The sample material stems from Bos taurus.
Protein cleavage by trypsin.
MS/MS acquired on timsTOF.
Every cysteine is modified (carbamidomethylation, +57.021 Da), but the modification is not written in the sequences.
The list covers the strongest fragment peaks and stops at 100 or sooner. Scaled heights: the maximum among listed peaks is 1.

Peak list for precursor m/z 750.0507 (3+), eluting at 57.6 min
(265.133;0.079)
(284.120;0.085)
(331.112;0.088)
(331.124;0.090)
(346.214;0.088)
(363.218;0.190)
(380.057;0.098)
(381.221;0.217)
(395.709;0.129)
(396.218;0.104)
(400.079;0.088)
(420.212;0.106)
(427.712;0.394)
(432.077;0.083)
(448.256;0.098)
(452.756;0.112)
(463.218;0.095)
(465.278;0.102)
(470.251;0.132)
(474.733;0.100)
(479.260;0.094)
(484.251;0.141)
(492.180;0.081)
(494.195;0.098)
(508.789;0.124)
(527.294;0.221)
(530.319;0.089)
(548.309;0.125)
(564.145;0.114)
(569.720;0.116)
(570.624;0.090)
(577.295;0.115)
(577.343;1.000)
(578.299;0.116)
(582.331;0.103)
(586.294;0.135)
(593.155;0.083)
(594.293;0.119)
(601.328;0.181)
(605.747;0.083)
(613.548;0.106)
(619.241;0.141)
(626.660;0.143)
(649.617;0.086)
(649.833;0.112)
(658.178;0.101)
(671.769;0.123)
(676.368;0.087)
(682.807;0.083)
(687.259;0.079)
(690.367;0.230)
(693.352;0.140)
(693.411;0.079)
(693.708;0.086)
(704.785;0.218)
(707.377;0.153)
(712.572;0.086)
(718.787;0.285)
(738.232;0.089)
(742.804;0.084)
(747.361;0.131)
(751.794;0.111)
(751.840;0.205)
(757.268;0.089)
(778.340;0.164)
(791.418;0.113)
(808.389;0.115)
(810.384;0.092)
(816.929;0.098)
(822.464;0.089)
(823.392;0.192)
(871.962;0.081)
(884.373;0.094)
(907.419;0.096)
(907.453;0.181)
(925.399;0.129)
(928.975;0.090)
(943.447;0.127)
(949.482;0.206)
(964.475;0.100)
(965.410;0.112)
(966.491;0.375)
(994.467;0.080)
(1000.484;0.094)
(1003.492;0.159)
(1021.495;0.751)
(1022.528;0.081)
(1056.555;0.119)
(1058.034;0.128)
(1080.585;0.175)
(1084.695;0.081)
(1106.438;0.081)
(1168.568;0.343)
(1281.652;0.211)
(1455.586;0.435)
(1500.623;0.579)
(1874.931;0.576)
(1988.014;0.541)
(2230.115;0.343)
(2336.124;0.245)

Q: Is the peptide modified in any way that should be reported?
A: Yes. Mods: oxidation on M1.

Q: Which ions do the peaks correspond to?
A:
m/z 381.221: y3 +HPK
m/z 577.343: y5 +PV
m/z 907.453: y8 +DTN
m/z 964.475: y9 +G
m/z 1021.495: y10 +G
m/z 1168.568: y11 +F
m/z 1281.652: y12 +L
m/z 816.929: y15(2+) +HTL
m/z 1874.931: y17 +NQ
m/z 1988.014: y18 +I
m/z 427.712: b7(2+)
m/z 484.251: b8(2+) +L
m/z 1080.585: b9 +L
m/z 1003.492: y10-H2O
m/z 928.975: y17-H2O(2+)
m/z 949.482: b8-H2O
m/z 994.467: b18-NH3(2+)
m/z 346.214: a3
m/z 331.124: internal-DTN
m/z 465.278: internal-HTLL

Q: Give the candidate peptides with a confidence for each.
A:
  M(+15.99)LINQHTLLFGGDTNPVHPK | secure, 99%

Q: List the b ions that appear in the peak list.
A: b7, b8 and b9.

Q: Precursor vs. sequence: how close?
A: Error in ppm: -7.4 (calculated m/z 750.0563).

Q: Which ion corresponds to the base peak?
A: The annotation at m/z 577.343 is y5, which stands for the last 5 residues (PVHPK), charge 1+.